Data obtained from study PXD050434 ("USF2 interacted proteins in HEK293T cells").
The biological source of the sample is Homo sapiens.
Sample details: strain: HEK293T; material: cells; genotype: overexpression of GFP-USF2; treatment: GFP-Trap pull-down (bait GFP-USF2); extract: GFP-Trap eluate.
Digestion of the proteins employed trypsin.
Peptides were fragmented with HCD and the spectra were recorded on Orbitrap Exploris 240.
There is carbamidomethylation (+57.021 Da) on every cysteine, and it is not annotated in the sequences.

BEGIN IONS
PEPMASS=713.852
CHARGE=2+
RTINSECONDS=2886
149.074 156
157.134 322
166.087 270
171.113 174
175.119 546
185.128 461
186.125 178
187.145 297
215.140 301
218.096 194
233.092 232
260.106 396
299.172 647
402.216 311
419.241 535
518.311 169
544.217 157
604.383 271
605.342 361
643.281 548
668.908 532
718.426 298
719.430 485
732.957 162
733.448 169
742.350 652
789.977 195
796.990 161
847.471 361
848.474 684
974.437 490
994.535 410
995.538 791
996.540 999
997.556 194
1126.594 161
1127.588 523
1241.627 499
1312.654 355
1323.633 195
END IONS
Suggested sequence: HYAGDVVYSVIGF, fair
Peak identities: 166.087 (y1+) | 1126.594 (y11+) | 544.217 (b5+) | 643.281 (b6+) | 742.350 (b7+) | 974.437 (b9-H2O+)